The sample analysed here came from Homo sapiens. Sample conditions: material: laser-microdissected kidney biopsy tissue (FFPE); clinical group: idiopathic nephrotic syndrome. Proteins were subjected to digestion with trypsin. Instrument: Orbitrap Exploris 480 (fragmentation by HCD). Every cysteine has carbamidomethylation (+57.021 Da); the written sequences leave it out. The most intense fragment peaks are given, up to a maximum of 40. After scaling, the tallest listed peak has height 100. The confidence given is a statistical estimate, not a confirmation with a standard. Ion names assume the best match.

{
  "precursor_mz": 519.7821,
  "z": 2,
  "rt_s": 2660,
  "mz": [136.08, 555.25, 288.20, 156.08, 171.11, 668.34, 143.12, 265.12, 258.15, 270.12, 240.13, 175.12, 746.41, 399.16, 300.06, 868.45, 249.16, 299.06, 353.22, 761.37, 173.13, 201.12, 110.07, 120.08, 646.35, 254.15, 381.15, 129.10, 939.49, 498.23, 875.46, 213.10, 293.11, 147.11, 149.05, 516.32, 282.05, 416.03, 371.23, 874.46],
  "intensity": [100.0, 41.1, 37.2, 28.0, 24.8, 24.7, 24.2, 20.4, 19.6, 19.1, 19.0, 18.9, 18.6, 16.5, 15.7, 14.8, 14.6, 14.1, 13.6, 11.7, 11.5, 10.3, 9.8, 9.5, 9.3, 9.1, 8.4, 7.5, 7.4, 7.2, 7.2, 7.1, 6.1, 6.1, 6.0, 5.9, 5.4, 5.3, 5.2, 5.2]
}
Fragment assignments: 110.07 imm. H | 143.12 a2 | 156.08 y1 | 171.11 b2 | 173.13 int. SL-CO | 201.12 int. SL | 213.10 y2 | 240.13 b3-H2O | 258.15 b3 | 270.12 y3 | 353.22 b4-H2O | 371.23 b4 | 381.15 y4-H2O | 399.16 y4 | 498.23 y5 | 555.25 y6 | 668.34 y7 | 868.45 y9 | 939.49 y10
Top hit: VASLIGVEGGH
Conf.: high
Also possible: none found
Mods: none | Monoisotopic mass: 1037.5506 Da | Precursor mass error: -0.9 ppm | Backbone bonds with an ion: 10 of 10 | Organism: Homo sapiens | Neutral mass: 1037.550 Da | Residues the ladder does not order: none